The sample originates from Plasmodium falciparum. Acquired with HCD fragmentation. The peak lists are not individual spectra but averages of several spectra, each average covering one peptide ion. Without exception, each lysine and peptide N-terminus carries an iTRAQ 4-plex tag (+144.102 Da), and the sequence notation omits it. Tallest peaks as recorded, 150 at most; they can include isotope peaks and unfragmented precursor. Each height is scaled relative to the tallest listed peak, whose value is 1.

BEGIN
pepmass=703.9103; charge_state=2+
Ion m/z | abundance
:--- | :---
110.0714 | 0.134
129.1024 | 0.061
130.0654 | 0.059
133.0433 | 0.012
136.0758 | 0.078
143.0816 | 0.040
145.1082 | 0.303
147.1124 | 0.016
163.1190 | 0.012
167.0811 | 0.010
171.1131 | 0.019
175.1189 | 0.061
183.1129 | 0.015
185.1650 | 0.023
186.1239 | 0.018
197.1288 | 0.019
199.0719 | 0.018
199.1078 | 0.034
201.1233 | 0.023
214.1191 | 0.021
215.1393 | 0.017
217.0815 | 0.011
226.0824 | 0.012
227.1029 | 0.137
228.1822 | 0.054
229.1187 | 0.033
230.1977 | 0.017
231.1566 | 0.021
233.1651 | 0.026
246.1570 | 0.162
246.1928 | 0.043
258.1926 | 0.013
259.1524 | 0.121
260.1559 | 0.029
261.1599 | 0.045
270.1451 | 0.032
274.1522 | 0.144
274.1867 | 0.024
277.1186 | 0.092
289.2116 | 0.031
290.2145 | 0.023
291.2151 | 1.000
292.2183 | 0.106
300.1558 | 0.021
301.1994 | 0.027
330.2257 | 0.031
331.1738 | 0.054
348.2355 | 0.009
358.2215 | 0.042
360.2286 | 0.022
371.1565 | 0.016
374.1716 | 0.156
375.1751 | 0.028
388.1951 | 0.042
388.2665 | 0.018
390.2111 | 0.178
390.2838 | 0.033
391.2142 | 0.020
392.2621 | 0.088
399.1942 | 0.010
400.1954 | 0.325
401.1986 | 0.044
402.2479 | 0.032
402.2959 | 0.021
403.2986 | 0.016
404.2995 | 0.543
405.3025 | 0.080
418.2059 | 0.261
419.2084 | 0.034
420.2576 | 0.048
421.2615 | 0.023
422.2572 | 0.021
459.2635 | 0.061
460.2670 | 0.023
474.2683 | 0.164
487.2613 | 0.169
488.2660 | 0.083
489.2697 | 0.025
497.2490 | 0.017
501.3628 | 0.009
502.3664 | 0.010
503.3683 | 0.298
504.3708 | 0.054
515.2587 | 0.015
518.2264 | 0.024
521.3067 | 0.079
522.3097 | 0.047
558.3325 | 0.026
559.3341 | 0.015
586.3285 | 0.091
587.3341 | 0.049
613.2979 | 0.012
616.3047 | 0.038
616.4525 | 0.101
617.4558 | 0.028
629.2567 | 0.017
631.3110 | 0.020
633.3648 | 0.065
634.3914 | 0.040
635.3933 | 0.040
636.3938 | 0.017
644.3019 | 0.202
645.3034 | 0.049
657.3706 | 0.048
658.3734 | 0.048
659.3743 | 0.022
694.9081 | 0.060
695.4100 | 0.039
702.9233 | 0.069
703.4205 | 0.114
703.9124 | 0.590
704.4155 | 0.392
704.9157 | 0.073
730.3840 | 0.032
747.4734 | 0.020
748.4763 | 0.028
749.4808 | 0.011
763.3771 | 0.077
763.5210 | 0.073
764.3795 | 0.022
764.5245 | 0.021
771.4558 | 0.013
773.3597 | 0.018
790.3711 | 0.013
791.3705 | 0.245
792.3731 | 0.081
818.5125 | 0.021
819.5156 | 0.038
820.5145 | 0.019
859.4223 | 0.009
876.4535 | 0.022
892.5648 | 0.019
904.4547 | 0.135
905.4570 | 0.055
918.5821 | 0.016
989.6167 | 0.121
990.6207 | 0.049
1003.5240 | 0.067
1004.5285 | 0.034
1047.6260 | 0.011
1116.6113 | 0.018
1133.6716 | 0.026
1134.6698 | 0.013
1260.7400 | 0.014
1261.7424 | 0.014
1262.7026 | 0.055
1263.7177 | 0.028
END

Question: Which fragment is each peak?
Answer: 291.2151 y(1) +K; 404.2995 y(2) +I; 503.3683 y(3) +V; 616.4525 y(4) +I; 763.5210 y(5) +F; 892.5648 y(6) +E; 989.6167 y(7) +P; 1133.6716 y(9) +GS; 274.1522 b(1) +E; 331.1738 b(2) +G; 418.2059 b(3) +S; 515.2587 b(4) +P; 644.3019 b(5) +E; 791.3705 b(6) +F; 904.4547 b(7) +I; 1003.5240 b(8) +V; 1116.6113 b(9) +I; 274.1867 y(1)-NH3; 558.3325 y(9)-H2O++; 400.1954 b(3)-H2O; 497.2490 b(4)-H2O; 773.3597 b(6)-H2O; 246.1570 a(1); 390.2111 a(3); 487.2613 a(4); 616.3047 a(5); 763.3771 a(6); 876.4535 a(7); 694.9081 p-H2O++; 703.9124 p++; 199.1078 internal-PE-CO; 227.1029 internal-PE; 233.1651 internal-FI-CO; 261.1599 internal-FI; 277.1186 internal-EF; 360.2286 internal-FIV; 371.1565 internal-GSPE; 374.1716 internal-PEF; 489.2697 internal-EFIV; 586.3285 internal-PEFIV; 145.1082 cleaved tag; 292.2183 y(1) isotope; 375.1751 internal-PEF isotope; 391.2142 a(3) isotope; 401.1986 b(3)-H2O isotope; 405.3025 y(2) isotope; 419.2084 b(3) isotope; 488.2660 a(4) isotope; 504.3708 y(3) isotope; 587.3341 internal-PEFIV isotope; 617.4558 y(4) isotope; 645.3034 b(5) isotope; 695.4100 p-H2O++ isotope; 704.4155 p++ isotope; 704.9157 p++ 2nd isotope; 764.3795 a(6) isotope; 764.5245 y(5) isotope; 792.3731 b(6) isotope; 905.4570 b(7) isotope; 990.6207 y(7) isotope; 1004.5285 b(8) isotope; 1134.6698 y(9) isotope

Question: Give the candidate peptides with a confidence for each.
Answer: {"EGSPEFIVIK": 0.99}

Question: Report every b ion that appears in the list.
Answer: b1, b2, b3, b4, b5, b6, b7, b8 and b9.

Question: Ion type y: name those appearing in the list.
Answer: y1, y2, y3, y4, y5, y6, y7 and y9.

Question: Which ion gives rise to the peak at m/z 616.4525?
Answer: The peak at m/z 616.4525 is y(4): the last 4 residues (IVIK), charge 1+.